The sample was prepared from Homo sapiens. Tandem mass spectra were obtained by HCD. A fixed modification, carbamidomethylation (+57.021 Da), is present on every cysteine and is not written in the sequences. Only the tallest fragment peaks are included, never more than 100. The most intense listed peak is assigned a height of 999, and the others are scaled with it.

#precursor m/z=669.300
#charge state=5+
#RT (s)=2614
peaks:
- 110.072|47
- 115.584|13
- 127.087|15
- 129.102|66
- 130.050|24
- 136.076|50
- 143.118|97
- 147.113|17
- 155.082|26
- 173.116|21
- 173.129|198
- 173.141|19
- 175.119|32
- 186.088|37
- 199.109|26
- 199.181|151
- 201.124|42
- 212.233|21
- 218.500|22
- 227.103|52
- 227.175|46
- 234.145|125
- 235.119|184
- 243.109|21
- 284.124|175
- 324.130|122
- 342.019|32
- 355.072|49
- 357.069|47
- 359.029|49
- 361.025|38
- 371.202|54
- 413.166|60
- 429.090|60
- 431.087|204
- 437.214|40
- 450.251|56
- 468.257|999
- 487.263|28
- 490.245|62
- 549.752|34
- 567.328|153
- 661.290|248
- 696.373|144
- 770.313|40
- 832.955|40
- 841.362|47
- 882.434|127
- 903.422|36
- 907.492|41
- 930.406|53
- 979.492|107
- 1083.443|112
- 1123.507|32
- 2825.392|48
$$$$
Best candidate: AHLTCEAGQGIPEGTCHAAQ(deam)ESGPGEEVPHSK
Chance of being right: 0.40
Next best: AHLTCEAGQ(deam)GIPEGTCHAAQESGPGEEVPHSK (prob. 0.40); AHLTCEAGQGIPEGTCHAAQESGPGEEVPHSK via the M+1 peak (prob. 0.10)
Measured neutral mass: 3341.464 Da
Annotated peaks under the best match: 110.072 is imm. H; 127.087 is int. GP-CO; 129.102 is y1-H2O; 147.113 is y1; 155.082 is int. GP; 186.088 is int. GQ; 199.109 is int. PE-CO; 227.103 is int. PE; 234.145 is y2; 235.119 is int. PH; 243.109 is int. GQG; 284.124 is int. PEG; 371.202 is y3; 413.166 is int. PGEE; 450.251 is y4-H2O; 468.257 is y4; 490.245 is y9²⁺; 567.328 is y5; 696.373 is y6; 882.434 is y8; 979.492 is y9